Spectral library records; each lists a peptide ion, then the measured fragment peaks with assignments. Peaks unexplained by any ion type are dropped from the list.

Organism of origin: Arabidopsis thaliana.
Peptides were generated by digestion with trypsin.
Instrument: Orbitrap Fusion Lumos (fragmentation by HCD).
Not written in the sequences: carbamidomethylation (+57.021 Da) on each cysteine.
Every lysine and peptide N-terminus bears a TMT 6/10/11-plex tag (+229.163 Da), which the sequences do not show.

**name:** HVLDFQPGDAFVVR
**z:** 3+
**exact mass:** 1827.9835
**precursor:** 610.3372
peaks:
120.081	334 = immonium F
155.082	29 = int. PG
175.119	103 = y1
230.170	152 = whole tag
233.653	29 = b2^2
235.108	88 = int. DF-28
257.161	20 = y2-17
263.103	30 = int. DF
270.109	70 = int. PGD
274.188	27 = y2
276.135	36 = int. FQ
290.195	20 = b3^2
339.234	23 = a1
341.146	42 = int. PGDA
347.709	448 = b4^2
367.230	283 = b1
373.257	32 = y3
421.244	37 = b5^2
430.736	136 = y8^2
438.303	29 = a2
466.298	305 = b2
485.272	28 = b6^2
485.762	36 = y9-18^2
488.215	45 = int. DFQP
520.325	73 = y4
579.383	159 = b3
587.282	26 = int. PGDAFV
591.362	321 = y5
694.409	699 = b4
706.388	67 = y6
763.410	231 = y7
813.484	69 = a5
841.478	183 = b5
843.443	23 = y8-17
860.463	1000 = y8
941.541	27 = a6
969.536	86 = b6
971.497	100 = y9-17
Assignment confidence: very high